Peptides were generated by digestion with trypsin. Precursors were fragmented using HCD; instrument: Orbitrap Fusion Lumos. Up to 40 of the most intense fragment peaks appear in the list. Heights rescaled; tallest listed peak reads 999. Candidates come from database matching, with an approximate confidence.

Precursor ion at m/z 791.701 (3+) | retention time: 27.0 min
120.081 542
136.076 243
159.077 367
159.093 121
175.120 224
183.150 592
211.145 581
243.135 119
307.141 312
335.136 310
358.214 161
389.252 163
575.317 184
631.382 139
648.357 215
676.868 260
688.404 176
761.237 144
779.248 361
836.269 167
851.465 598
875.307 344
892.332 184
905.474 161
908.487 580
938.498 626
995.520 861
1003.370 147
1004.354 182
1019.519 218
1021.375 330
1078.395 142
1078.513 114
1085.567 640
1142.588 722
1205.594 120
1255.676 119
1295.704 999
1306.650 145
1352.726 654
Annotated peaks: 120.081 = immonium F, 136.076 = immonium Y, 175.120 = y1, 183.150 = int PL-CO, 211.145 = int PL, 243.135 = int LE, 358.214 = int PLF, 389.252 = y3, 575.317 = y4, 676.868 = y11(2+), 688.404 = y5, 761.237 = b6-H2O, 779.248 = b6, 851.465 = y6, 875.307 = b7-NH3, 892.332 = b7, 908.487 = y7, 995.520 = y8, 1003.370 = b8-H2O, 1004.354 = b8-NH3, 1021.375 = b8, 1142.588 = y9, 1255.676 = y10, 1352.726 = y11
First choice: QC[Carbamidomethyl]C[Carbamidomethyl]ESNLEPLFSGYIE[Carbamidomethyl]TLR
Confidence in the match: fairly confident
Formula: C101H157N27O35S2
Theoretical neutral mass: 2372.0777 Da
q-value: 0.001
Neutral mass: 2372.081 Da
Order taken from the database: Q1-N6, T17-L18